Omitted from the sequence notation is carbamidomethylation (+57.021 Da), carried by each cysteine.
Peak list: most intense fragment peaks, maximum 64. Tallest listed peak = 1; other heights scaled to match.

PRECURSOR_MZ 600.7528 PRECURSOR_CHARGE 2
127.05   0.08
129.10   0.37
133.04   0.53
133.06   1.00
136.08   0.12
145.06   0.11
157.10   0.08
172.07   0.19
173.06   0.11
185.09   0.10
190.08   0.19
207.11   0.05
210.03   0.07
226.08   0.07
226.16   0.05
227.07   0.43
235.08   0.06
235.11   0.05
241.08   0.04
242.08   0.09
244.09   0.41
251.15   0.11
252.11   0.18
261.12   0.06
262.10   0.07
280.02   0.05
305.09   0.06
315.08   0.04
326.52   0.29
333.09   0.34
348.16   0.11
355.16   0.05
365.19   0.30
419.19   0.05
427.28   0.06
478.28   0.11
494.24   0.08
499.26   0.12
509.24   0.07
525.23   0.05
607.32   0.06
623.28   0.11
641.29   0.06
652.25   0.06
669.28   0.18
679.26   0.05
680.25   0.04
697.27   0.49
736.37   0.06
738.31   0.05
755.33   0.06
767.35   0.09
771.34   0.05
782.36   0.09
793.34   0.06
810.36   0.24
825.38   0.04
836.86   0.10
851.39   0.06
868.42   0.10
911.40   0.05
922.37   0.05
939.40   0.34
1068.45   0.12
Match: DGCLNHIEEN
Probability correct: 99%
Modifications: only the fixed ones
Calculated mass: 1199.4877 Da
Protein: Small ribosomal subunit protein uS12 (LOC113494599, A0A7E5VKI7)
Position in protein: 88-97
Precursor neutral mass: 1199.491 Da
Stretches of unproven order: D1-G2
Ions assigned:
y1	133.06
imm C(cam)	133.04
b6	697.27
y2-H2O	244.09
b8	939.40
b3	333.09
internal-LNH	365.19
b7	810.36
internal-NH	252.11
a6	669.28
b9	1068.45
a2	145.06
b2	173.06
internal-LNHI	478.28
internal-HI	251.15
y5-H2O	623.28
y7	868.42
a7	782.36
internal-NHIE	494.24
y2	262.10
internal-HIEE	509.24
b7-NH3	793.34
a3	305.09
y5	641.29
y6	755.33
y7-NH3	851.39
a8	911.40
b6-H2O	679.26
internal-CLNH	525.23
b8-NH3	922.37
y6-NH3	738.31
b6-NH3	680.25
b3-H2O	315.08

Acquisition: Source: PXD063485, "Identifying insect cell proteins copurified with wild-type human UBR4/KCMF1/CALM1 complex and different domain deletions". Material from Trichoplusia ni was analysed. Conditions of this sample: strain: High Five cells; material: purified recombinant human UBR4/KCMF1/CALM1 complex with copurified insect proteins; extract: HisTrap affinity and size-exclusion purification. The protein sample was treated with Asp-N for digestion. Acquired on Orbitrap Exploris 480 with HCD.